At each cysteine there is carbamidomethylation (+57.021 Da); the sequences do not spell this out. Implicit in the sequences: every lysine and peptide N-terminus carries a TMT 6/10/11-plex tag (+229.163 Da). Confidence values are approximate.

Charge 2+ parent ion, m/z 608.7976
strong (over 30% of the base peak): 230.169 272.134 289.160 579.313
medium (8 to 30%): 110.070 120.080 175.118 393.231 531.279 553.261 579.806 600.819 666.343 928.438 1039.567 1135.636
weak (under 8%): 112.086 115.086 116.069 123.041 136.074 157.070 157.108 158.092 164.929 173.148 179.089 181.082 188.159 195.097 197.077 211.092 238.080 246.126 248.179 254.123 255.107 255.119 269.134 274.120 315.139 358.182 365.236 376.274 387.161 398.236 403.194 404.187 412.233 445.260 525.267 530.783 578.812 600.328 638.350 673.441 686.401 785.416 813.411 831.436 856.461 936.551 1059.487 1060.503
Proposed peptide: YCLFN(+0.98)NR
Confidence: 99%
Theoretical neutral mass: 1215.5909 Da
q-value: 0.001
Source protein: GTPase IMAP family member 4 (Gimap4, Q99JY3)
Protein positions: 186-192
Protein's organism: Mus musculus
Peak annotations:
* 112.086 = imm R-NH3
* 120.080 = imm F
* 136.074 = imm Y
* 157.108 = y1-H2O
* 158.092 = y1-NH3
* 175.118 = y1
* 230.169 = intact tag
* 246.126 = int(CL-CO)
* 272.134 = y2-NH3
* 274.120 = int(CL)
* 289.160 = y2
* 365.236 = a1
* 387.161 = y3-NH3
* 393.231 = b1
* 404.187 = y3
* 525.267 = a2
* 553.261 = b2
* 638.350 = a3
* 666.343 = b3
* 785.416 = a4
* 813.411 = b4
* 928.438 = b5

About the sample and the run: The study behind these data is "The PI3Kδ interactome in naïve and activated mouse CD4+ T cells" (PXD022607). The biological material was derived from Mus musculus. The sample: material: CD4+ T cell blasts; extract: streptavidin affinity purification; mixed: p110δ-AviTag vs control pull-down, unstimulated vs TCR-stimulated. The proteins had been digested by trypsin. Mass spectrometer Q Exactive Plus, fragmentation HCD.